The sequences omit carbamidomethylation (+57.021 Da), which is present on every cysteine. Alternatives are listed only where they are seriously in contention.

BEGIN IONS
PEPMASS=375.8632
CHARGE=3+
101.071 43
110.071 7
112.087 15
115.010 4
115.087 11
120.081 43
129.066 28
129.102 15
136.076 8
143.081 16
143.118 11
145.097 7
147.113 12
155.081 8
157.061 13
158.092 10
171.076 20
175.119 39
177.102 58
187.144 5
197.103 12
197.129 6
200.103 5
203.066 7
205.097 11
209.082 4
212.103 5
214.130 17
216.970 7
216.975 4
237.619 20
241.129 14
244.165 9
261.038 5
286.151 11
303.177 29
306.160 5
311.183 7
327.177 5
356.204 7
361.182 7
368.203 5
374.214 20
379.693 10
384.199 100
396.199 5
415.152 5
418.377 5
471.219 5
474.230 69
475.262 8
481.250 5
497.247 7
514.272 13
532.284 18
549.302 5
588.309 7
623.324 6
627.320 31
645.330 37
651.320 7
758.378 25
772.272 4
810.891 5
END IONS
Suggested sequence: GRP(+15.99)GPP(+15.99)GTAGAR 55%; GRPGP(+15.99)P(+15.99)GTAGAR 35%
Protein match: Collagen alpha-1(I) chain (Col1a1, P11087)
Taxon: Mus musculus
Measured neutral mass: 1124.568 Da
Ions assigned, assuming the first: 175.119 (y1), 303.177 (y3), 374.214 (y4), 475.262 (y5), 532.284 (y6), 645.330 (y7), 214.130 (b2), 327.177 (b3), 384.199 (b4), 481.250 (b5), 241.129 (b5++), 651.320 (b7), 158.092 (y1-NH3), 286.151 (y3-NH3), 356.204 (y4-H2O), 514.272 (y6-H2O), 627.320 (y7-H2O), 197.103 (b2-NH3), 623.324 (a7), 200.103 (AGA internal), 471.219 (P(+15.99)GTAGA internal), 112.087 (R-NH3 immonium)

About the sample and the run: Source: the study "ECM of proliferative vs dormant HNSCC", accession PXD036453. Species in the dataset: Homo sapiens and Mus musculus. The study characterizes the extracellular matrix composition of proliferative versus dormant head and neck squamous cell carcinoma (HEp3) xenografts to identify ECM niche components that instruct tumor cell dormancy. Tumors were decellularized to enrich insoluble ECM proteins, which were analysed by label-free proteomics. Conditions of this sample: strain: HEp3; material: tumor xenograft; health: head and neck squamous cell carcinoma; tumor state: proliferative; extract: decellularized ECM-enriched insoluble fraction. The protease here was trypsin. Instrument: LTQ Orbitrap Velos.